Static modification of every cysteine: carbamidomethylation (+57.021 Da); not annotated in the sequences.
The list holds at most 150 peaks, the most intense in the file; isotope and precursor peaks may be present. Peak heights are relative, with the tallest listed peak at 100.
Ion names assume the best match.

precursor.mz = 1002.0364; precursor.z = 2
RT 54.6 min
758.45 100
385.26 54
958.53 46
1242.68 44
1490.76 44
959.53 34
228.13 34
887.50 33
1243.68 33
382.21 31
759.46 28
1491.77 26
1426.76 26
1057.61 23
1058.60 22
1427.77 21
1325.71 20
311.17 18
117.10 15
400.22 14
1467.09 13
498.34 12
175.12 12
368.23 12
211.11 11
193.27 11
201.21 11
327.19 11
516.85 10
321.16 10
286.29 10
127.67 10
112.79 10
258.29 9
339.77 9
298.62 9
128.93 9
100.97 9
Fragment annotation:
- y1, 175.12
- y3, 385.26
- y4, 498.34
- y6, 758.45
- y7, 887.50
- y8, 958.53
- y9, 1057.61
- y11, 1242.68
- y13, 1490.76
- b2, 228.13
- b4, 400.22
- y3-NH3, 368.23
- y12-CH4SO, 1325.71
- y13-CH4SO, 1426.76
- b2-NH3, 211.11
- b3-H2O, 311.17
- b4-H2O, 382.21
- y6 isotope, 759.46
- y8 isotope, 959.53
- y9 isotope, 1058.60
- y11 isotope, 1243.68
- y13-CH4SO isotope, 1427.77
- y13 isotope, 1491.77
Ranking:
- VQTAITM[Oxidation]GQVAEPYLPLR | 99%
Molecular formula: C89H147N23O27S; Calculated mass: 2002.0557 Da; Precursor mass error: +1.2 ppm; Intensity explained: 82%; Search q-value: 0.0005; Source protein: Uridylate kinase (pyrH, P9WHK5); Residues: 124-141; Measured neutral mass: 2002.058 Da

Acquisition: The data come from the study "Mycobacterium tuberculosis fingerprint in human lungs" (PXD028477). The study covers Homo sapiens and Mycobacterium tuberculosis H37Rv. Recorded for this sample: material: exhaled breath condensate; extract: total protein, trypsin digest. Digest: trypsin. Instrument | Q Exactive HF-X.